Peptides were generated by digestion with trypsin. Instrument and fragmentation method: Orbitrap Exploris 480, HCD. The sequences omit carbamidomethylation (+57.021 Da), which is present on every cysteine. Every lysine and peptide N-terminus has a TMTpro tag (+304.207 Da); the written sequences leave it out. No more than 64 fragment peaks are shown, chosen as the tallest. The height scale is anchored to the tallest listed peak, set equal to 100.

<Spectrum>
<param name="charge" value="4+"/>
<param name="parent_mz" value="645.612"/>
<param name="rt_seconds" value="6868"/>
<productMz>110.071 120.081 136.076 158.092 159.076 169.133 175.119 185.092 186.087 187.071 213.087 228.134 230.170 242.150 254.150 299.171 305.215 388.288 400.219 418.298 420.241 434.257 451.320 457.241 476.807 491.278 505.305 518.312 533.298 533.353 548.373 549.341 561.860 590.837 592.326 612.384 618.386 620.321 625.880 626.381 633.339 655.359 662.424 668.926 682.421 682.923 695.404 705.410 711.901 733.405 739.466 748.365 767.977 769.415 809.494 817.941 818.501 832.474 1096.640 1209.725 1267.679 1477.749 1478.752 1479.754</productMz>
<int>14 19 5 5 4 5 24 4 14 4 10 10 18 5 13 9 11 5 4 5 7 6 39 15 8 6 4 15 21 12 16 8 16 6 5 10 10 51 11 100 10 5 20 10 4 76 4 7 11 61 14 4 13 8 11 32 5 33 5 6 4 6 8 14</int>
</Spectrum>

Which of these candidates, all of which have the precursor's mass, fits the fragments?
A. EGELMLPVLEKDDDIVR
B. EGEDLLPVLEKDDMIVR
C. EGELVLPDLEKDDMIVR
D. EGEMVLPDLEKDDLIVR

Choice C, EGELVLPDLEKDDMIVR. b and y ion matches: 5 for A, 10 for B, 14 for C and 4 for D.

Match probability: 0.99
Peak assignments:
y1	175.119
y4	518.312
y5	633.339
y6	748.365
y7++	590.837
y8++	655.359
y9++	711.901
y10++	769.415
y11++	817.941
b1	434.257
b2	491.278
b3	620.321
b4	733.405
b5	832.474
y1-NH3	158.092
a3	592.326
a4	705.410
intact tag	305.215